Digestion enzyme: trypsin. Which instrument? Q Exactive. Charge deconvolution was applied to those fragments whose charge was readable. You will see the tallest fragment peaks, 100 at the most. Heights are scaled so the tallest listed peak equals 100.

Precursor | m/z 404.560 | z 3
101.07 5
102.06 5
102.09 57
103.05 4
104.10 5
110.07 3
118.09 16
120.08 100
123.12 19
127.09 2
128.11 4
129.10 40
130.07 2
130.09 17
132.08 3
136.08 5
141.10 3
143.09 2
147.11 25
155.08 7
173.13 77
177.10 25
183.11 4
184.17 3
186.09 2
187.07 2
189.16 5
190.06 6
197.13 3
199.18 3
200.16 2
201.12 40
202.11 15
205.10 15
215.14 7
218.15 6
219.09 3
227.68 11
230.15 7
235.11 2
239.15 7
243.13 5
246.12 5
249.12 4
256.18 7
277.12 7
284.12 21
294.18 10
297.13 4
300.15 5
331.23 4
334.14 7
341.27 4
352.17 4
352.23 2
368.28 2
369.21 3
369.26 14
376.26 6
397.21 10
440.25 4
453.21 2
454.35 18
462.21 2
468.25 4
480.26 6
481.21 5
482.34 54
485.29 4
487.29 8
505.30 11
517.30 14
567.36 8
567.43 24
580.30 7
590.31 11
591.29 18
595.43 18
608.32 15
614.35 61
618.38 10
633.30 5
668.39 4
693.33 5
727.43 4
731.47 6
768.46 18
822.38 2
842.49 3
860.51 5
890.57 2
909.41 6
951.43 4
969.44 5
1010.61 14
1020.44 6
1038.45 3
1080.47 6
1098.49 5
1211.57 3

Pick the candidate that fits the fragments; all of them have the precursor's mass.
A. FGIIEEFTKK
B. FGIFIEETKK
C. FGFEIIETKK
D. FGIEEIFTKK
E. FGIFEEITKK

It's C: FGFEIIETKK. b and y ions matched in the spectrum: 3 for A, 4 for B, 9 for C, 3 for D and 4 for E.

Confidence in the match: 0.99
Interpreted peaks: 147.11 = y1+ | 376.26 = y3+ | 505.30 = y4+ | 618.38 = y5+ | 731.47 = y6+ | 860.51 = y7+ | 205.10 = b2+ | 352.17 = b3+ | 481.21 = b4+ | 129.10 = y1-H2O+ | 130.09 = y1-NH3+ | 487.29 = y4-H2O+ | 842.49 = y7-H2O+ | 177.10 = a2+ | 453.21 = a4+ | 334.14 = internal-GFE | 102.06 = immonium E | 120.08 = immonium F